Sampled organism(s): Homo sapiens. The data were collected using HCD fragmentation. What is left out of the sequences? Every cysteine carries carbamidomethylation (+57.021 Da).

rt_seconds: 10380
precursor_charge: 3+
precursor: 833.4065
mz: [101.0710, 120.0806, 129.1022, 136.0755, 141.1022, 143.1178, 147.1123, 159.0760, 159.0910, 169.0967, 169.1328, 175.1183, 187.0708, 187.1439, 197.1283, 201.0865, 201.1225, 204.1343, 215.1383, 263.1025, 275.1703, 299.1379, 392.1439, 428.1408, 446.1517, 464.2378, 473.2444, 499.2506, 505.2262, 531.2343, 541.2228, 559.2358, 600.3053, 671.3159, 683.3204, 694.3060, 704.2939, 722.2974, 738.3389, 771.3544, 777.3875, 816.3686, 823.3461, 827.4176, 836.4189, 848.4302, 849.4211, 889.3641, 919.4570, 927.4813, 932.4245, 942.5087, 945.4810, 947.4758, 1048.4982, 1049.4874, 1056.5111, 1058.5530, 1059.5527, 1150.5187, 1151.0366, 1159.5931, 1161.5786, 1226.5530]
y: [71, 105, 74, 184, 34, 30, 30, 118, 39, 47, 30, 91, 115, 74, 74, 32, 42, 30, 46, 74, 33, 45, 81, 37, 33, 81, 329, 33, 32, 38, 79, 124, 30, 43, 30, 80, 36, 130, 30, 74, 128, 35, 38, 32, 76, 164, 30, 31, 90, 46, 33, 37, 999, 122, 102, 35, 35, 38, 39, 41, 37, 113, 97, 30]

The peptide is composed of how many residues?
It contains 24 residues.

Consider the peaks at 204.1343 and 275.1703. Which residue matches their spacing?
With a residue mass of 71.0371, alanine (A) matches the gap of 71.0360.

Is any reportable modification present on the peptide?
No.

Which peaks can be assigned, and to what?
[(147.1123, "y1 +K"), (204.1343, "y2 +G"), (275.1703, "y3 +A"), (777.3875, "y7"), (848.4302, "y8 +A"), (945.4810, "y9 +P"), (473.2444, "y9^2"), (1058.5530, "y10 +L"), (187.0708, "b2 +DA"), (446.1517, "b5 +SGD"), (559.2358, "b6 +L"), (722.2974, "b7 +Y"), (823.3461, "b8 +T"), (129.1022, "y1-H2O"), (464.2378, "y9-H2O^2"), (428.1408, "b5-H2O"), (541.2228, "b6-H2O"), (704.2939, "b7-H2O"), (159.0760, "a2"), (694.3060, "a7"), (141.1022, "int PA-CO"), (169.0967, "int PA"), (187.1439, "int LT-CO"), (197.1283, "int LT-H2O"), (215.1383, "int LT"), (671.3159, "int PATQCL"), (101.0710, "immonium Q"), (136.0755, "immonium Y"), (1059.5527, "y10 M+1")]

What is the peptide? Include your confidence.
DASGDLYTTSSQLTLPATQCLAGK (almost certain)

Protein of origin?
Immunoglobulin heavy constant alpha 1 (IGHA1, P01876), residues 58 to 81.

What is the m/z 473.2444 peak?
m/z 473.2444 is y9^2: the last 9 residues (PATQCLAGK), charge 2+.

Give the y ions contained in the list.
y1, y2, y3, y7, y8, y9 and y10.

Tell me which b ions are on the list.
b2, b5, b6, b7 and b8.